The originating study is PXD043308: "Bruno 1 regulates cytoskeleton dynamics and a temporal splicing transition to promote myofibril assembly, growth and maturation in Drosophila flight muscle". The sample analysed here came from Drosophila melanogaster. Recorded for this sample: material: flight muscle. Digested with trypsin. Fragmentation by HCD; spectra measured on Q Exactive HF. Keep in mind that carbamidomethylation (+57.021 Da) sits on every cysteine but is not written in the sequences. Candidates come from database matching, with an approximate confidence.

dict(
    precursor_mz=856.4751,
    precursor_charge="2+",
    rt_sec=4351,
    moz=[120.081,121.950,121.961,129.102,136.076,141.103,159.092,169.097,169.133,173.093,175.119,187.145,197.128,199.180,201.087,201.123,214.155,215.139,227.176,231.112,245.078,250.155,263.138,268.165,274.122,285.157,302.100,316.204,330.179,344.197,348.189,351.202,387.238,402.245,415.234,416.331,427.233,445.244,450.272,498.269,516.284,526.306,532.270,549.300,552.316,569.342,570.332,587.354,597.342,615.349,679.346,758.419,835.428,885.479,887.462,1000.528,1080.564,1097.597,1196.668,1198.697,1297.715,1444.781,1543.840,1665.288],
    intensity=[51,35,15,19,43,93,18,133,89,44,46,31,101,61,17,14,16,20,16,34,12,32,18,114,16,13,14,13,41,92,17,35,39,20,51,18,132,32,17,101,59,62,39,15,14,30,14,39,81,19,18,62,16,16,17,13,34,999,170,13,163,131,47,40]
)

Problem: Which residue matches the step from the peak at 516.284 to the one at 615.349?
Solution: Measured gap 99.065 versus residue mass 99.068: a match to valine (V).

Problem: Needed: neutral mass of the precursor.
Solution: M = (m/z − 1.00728) × 2 = 1710.936 Da.

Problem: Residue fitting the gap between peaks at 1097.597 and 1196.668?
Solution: Measured gap 99.071 versus residue mass 99.068: a match to valine (V).

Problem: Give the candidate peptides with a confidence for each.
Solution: APVFTVPLENIENLR - very strong, 99%

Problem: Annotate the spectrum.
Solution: 175.119 y1 | 402.245 y3 | 758.419 y6 | 887.462 y7 | 1000.528 y8 | 1097.597 y9 | 549.300 y9^2 | 1196.668 y10 | 1297.715 y11 | 1444.781 y12 | 1543.840 y13 | 169.097 b2 | 268.165 b3 | 415.234 b4 | 516.284 b5 | 615.349 b6 | 1080.564 y9-NH3 | 250.155 b3-H2O | 498.269 b5-H2O | 597.342 b6-H2O | 141.103 a2 | 387.238 a4 | 587.354 a6 | 169.133 PV-CO internal | 197.128 PV internal | 201.123 TV internal | 344.197 PVF internal | 445.244 PVFT internal | 120.081 imm(F)

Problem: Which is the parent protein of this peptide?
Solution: Titin (sls, Q9I7U4), residues 3400 to 3414 (not unique: other genes encoding it, 1).

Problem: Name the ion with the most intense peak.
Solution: Ion: y9. m/z: 1097.597. Corresponds to the last 9 residues (PLENIENLR), charge 1+.